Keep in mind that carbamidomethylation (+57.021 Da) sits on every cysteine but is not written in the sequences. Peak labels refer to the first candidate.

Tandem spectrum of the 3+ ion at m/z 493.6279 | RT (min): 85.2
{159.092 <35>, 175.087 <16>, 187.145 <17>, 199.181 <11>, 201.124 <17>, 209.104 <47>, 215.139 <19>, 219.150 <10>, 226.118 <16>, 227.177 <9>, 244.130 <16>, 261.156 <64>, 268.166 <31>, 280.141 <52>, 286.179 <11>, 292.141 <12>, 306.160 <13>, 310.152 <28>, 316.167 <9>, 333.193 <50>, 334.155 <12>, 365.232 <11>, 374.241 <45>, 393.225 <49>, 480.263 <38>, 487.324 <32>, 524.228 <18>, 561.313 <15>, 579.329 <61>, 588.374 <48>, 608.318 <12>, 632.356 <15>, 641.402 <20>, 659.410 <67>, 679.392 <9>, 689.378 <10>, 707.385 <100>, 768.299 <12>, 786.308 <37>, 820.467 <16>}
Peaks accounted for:
internal TL-28: 187.15
internal LL-28: 199.18
internal AH: 209.10
internal TL: 215.14
internal LL: 227.18
y2-17: 244.13
y2: 261.16
b3: 280.14
y5-17^2+: 286.18
a4: 365.23
y3: 374.24
b4: 393.23
y4: 487.32
b6-18: 561.31
b6: 579.33
y5: 588.37
b7-18: 632.36
y6-18: 641.40
y6: 659.41
a8: 679.39
b8-18: 689.38
b8: 707.39
b9: 820.47
Peptide: AAHLVSAGIATLLNK
Est. probability: 99%
Lower-ranked matches: none
PTMs: none
Formula: C66H115N19O19
Calculated mass: 1477.8617 Da
Error: +0.1 ppm
Cleavages seen: 9 of 14

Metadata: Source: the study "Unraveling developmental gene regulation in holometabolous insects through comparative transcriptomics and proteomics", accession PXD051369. Sample organism: Bombyx mori. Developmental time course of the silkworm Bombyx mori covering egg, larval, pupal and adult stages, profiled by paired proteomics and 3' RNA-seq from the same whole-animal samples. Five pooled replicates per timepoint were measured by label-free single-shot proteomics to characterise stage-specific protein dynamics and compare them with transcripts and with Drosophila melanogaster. Experimental condition: material: whole animal; time: pupa, day 3 post-pupation; stage: pupa. Digested with trypsin. Instrument = Orbitrap Exploris 480; fragmentation = HCD.